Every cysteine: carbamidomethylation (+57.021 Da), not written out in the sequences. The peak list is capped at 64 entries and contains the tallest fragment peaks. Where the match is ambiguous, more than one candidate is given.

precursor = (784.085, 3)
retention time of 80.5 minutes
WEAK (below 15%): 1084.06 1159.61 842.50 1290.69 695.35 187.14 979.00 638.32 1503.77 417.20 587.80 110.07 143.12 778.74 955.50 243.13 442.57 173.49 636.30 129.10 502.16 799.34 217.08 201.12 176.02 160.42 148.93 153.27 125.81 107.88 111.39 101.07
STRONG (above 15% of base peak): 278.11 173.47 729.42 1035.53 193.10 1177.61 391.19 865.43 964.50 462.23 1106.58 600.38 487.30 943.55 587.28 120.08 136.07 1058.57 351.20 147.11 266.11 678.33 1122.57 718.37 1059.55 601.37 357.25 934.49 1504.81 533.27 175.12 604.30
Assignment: QGPLSAGVHGSSLTDTIELLQAR (prob. 90%)
Theoretical neutral mass: 2349.2288 Da
Bonds covered: 10 of 22
Residues the ladder does not order: Q1-S5, A6-H9, G10-L13, L20-A22
Explained peaks: [(101.07, "a1"), (110.07, "Imm-H"), (175.12, "y1"), (266.11, "b3-NH3"), (487.30, "y4"), (600.38, "y5"), (729.42, "y6"), (842.50, "y7"), (934.49, "y18^2"), (943.55, "y8"), (1058.57, "y9"), (1159.61, "y10"), (1503.77, "y14")]

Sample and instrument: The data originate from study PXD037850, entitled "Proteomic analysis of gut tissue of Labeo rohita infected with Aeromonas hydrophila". The material is from Labeo rohita. Recorded for this sample: material: intestine tissue; treatment: vehicle (PBS injection); time: 48 hours post infection. The protease here was trypsin. Peptides were fragmented with HCD and the spectra were recorded on Orbitrap Fusion.